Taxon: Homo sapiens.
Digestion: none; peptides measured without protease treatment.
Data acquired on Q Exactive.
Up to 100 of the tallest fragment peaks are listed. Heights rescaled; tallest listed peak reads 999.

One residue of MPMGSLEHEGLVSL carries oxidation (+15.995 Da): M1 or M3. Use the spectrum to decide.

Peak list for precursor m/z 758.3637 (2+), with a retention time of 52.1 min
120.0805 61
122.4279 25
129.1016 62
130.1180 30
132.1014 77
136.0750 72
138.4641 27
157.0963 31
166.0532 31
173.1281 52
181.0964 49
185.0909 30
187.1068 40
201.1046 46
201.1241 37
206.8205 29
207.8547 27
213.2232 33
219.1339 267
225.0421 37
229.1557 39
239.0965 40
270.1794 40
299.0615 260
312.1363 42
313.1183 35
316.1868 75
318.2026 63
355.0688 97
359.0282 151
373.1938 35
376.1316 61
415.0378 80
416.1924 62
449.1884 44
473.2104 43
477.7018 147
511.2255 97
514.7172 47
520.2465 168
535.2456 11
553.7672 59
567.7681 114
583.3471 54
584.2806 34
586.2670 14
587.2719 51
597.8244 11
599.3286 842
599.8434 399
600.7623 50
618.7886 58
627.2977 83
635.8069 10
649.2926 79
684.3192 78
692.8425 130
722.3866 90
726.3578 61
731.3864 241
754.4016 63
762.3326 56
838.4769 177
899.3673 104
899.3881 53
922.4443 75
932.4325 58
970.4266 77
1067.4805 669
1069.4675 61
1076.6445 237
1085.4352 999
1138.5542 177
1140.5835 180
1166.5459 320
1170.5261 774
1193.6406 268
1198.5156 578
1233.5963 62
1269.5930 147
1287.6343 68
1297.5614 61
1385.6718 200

MPM(ox)GSLEHEGLVSL, with M3 as the site. Placement on M3 fits y13++ at 692.8425 and y12 at 1287.6343; placement on M1 does not.

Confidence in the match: 99%
Fragment assignments:
132.1014 y1
219.1339 y2
318.2026 y3
754.4016 y7
1140.5835 y11
1287.6343 y12
692.8425 y13++
376.1316 b3
899.3673 b8
514.7172 b9++
1085.4352 b10
1198.5156 b11
649.2926 b12++
201.1241 y2-H2O
599.3286 y6-H2O
1269.5930 y12-H2O
312.1363 b3-CH4SO
1233.5963 b12-CH4SO
201.1046 a2
1170.5261 a11
726.3578 precursor-CH4SO++
270.1794 internal GLV